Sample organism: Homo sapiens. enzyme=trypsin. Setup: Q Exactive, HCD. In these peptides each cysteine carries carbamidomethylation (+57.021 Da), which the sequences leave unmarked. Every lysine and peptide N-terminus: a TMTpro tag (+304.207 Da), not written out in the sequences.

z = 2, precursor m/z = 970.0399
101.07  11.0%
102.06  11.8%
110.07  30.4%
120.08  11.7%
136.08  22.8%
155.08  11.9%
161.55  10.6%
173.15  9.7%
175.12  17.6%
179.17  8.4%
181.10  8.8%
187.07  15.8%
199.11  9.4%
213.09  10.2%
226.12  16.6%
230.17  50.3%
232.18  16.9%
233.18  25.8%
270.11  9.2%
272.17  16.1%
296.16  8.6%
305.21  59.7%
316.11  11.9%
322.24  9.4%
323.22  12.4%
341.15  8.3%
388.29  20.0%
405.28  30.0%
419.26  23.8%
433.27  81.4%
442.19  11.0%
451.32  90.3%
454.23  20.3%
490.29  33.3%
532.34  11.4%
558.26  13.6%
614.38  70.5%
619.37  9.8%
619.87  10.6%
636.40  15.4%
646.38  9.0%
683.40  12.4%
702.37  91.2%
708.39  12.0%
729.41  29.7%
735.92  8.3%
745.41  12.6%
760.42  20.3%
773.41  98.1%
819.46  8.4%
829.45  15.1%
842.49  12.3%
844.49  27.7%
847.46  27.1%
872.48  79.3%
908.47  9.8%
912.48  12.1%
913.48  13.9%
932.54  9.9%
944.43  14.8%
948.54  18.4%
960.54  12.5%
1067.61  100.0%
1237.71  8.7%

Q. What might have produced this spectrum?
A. QGPDAVPGALDYK (very high)

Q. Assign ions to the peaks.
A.
y1 451.32
y2 614.38
y3 729.41
y4 842.49
y7 1067.61
y9 1237.71
b1 433.27
b2 490.29
b4 702.37
b5 773.41
b6 872.48
a1 405.28
a5 745.41
a6 844.49
internal-GP 155.08
internal-DA 187.07
internal-PD 213.09
internal-PGA 226.12
internal-GPD 270.11
internal-GPDA 341.15
internal-PGALD 454.23
Imm-Q 101.07
Imm-Y 136.08
whole tag 305.21

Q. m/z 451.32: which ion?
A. Ion y1 is the peak at m/z 451.32: the last residue (K), charge 1+.

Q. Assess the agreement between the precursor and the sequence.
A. The calculated value is m/z 970.0427, and the resulting error is -2.8 ppm.